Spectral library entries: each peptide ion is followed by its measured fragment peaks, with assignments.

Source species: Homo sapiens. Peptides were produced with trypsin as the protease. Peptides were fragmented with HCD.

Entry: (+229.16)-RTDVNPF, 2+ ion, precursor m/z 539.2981
110.071;5
116.071;3
120.081;9 "immonium F"
136.076;3
166.086;2 "y1"
167.082;3
175.119;8
195.076;3
199.181;3
207.149;4
230.170;18 "intact tag"
248.182;2
252.677;3
253.168;3
263.139;59 "y2"
265.684;22
279.663;3
292.671;4
301.118;5
301.677;100
314.666;4
343.129;12
344.249;4
350.719;4
351.211;3 "b4++"
363.726;2
364.201;2
369.245;3
376.276;13
385.722;7
386.271;4 "b1"
394.235;23
399.719;13 "b5-NH3++"
407.239;2
408.232;31 "b5++"
408.724;11
417.237;3
424.266;6
456.759;13 "b6++"
457.250;3
465.764;9
470.292;3 "b2-NH3"
504.346;2
523.343;4
530.362;3
530.784;5 "precursor-NH3++"
560.322;2
585.319;34 "b3-NH3"
594.382;4
602.346;31 "b3"
684.388;12 "b4-NH3"
690.357;3
701.415;9 "b4"
718.439;5
753.407;5
770.435;8
787.463;14 "a5"
798.431;17 "b5-NH3"
815.457;37 "b5"
816.442;3
919.467;3
920.466;9
922.474;4
923.470;5
Assignment confidence: 0.95

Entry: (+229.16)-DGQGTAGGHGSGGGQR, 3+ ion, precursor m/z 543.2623
110.071;100 "immonium H"
141.102;5
156.141;4
166.061;10
167.093;11 "internal GH-CO"
175.119;21 "y1"
192.077;15
193.109;16
195.088;14 "internal GH"
221.104;7
227.910;8
227.922;4
230.170;19 "intact tag"
238.130;17
249.099;18
266.125;23
293.628;4
326.147;6
335.671;8
336.362;5
345.198;7 "b1"
376.278;7
378.182;6 "y8++"
389.174;14
419.248;6
474.243;10 "y5"
491.750;8
502.281;6 "a3"
516.327;4
530.280;12 "b3"
561.273;10 "y6"
565.354;5
587.299;16 "b4"
601.274;6 "y7-NH3"
618.297;63 "y7"
619.293;6
651.390;8
652.391;10
660.355;16 "a5"
670.335;11 "b5-H2O"
688.348;15 "b5"
731.390;6 "a6"
755.357;6 "y8"
759.385;9 "b6"
816.406;20 "b7"
819.480;20
820.478;44
845.429;10 "a8"
869.397;15 "y10"
873.427;32 "b8"
937.846;5
1396.459;5
Assignment confidence: 0.99

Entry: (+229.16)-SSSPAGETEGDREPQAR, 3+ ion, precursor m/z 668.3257
112.087;24 "immonium R-NH3"
157.108;9 "y1-H2O"
158.093;21 "y1-NH3"
169.097;11 "internal PA"
175.119;100 "y1"
187.071;15 "internal GE"
188.160;11
191.726;10
198.190;9
226.119;18 "internal PQ"
227.910;16
227.923;11
230.170;56 "intact tag"
232.141;33
248.182;21
289.208;12 "a1"
294.663;18
317.203;24 "b1"
335.336;10
358.693;12
376.276;18
378.709;58 "y6++"
404.234;17 "b2"
454.241;9 "y4-NH3"
463.272;19 "a3"
464.732;54 "y8++"
471.268;87 "y4"
473.255;14 "b3-H2O"
491.266;89 "b3"
579.780;27 "y10++"
600.311;14 "y5"
602.376;9
615.819;59
631.361;18 "a5"
653.650;13
658.659;14
659.359;37 "b5"
662.322;24 "precursor-H2O+++"
688.286;11
702.334;17 "b12++"
708.328;9 "y13++"
716.377;49 "b6"
739.387;23 "y6-NH3"
748.340;9 "y14-NH3++"
752.855;19
756.406;10 "y6"
756.857;35 "y14++"
766.854;21 "b13++"
800.375;11 "y15++"
817.427;16 "a7"
843.885;16 "y16++"
845.418;48 "b7"
854.409;15 "y7-NH3"
865.412;17
879.410;34 "b15++"
887.407;13
911.438;38 "y8-NH3"
914.408;15
914.923;28 "b16++"
922.923;16
923.421;83
1040.480;20 "y9-NH3"
1075.511;18 "b9"
1141.526;11 "y10-NH3"
Assignment confidence: 0.99

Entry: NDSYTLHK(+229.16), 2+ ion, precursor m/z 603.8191
110.071;26 "immonium H"
136.076;26 "immonium Y"
156.077;5
157.061;2
167.045;2
175.119;8
184.072;5
185.056;5 "internal DS-H2O"
187.144;8 "internal TL-CO"
195.040;2
198.123;3
202.082;9 "a2"
203.066;2 "internal DS"
212.067;7 "b2-H2O"
213.051;8 "b2-NH3"
215.139;2 "internal TL"
223.108;11 "internal SY-CO"
223.155;2 "internal LH-CO"
230.077;55 "b2"
230.170;38 "intact tag"
237.123;3 "internal YT-CO"
247.108;4 "internal YT-H2O"
251.103;6 "internal SY"
251.150;3 "internal LH"
257.171;48
258.072;2
265.118;4 "internal YT"
282.072;8
299.099;32 "b3-H2O"
300.083;7 "b3-NH3"
313.244;2
313.713;8
317.109;19 "b3"
330.270;2
334.140;8 "internal SYT-H2O"
348.119;5
352.151;6 "internal SYT"
352.197;4 "internal TLH"
356.207;4
358.221;2
359.216;2
364.237;7 "y4++"
376.276;84 "y1"
386.260;3
431.156;2
445.768;2 "y5++"
449.167;4
459.152;2
462.162;5 "b4-H2O"
489.285;4 "y6++"
495.324;4 "y2-H2O"
513.335;100 "y2"
518.188;2
545.200;2
546.183;3
563.208;5 "b5-H2O"
626.419;32 "y3"
657.333;2
727.467;29 "y4"
890.530;7 "y5"
977.562;2 "y6"
1032.460;2
1049.516;3
1052.553;2
Assignment confidence: 0.99

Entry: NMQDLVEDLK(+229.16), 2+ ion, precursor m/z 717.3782
112.112;15
113.109;6
114.128;19
120.081;11
125.071;14
136.076;10
147.113;11
153.066;9
159.091;8
170.093;51
175.119;13
175.156;6
195.113;8
201.124;10 "internal DL-CO"
218.096;43 "a2"
223.108;8
226.082;8
227.067;8
229.064;10 "b2-NH3"
229.118;12 "internal DL"
230.170;66 "intact tag"
240.134;13
244.093;29 "internal QD"
246.091;28 "b2"
248.181;15
256.145;13
260.107;8 "internal MQ"
260.197;8
268.129;10
284.139;15
288.203;6
312.156;5
340.097;9
344.142;7 "internal VED"
355.187;7
357.123;9 "b3-NH3"
357.176;12 "internal QDL"
367.177;8
374.150;12 "b3"
375.133;15 "internal MQD"
376.276;68 "y1"
385.118;17
386.260;14
430.085;6
455.124;6
471.350;9 "y2-H2O"
472.150;10 "b4-NH3"
489.177;18 "b4"
489.360;100 "y2"
584.433;6
604.388;47 "y3"
609.309;14
634.375;9
715.420;13 "y4-H2O"
722.396;11
733.430;99 "y4"
782.446;8
831.422;17
832.498;58 "y5"
883.499;7
945.583;25 "y6"
1060.609;23 "y7"
1171.645;6 "y8-NH3"
1174.554;9
Assignment confidence: 0.99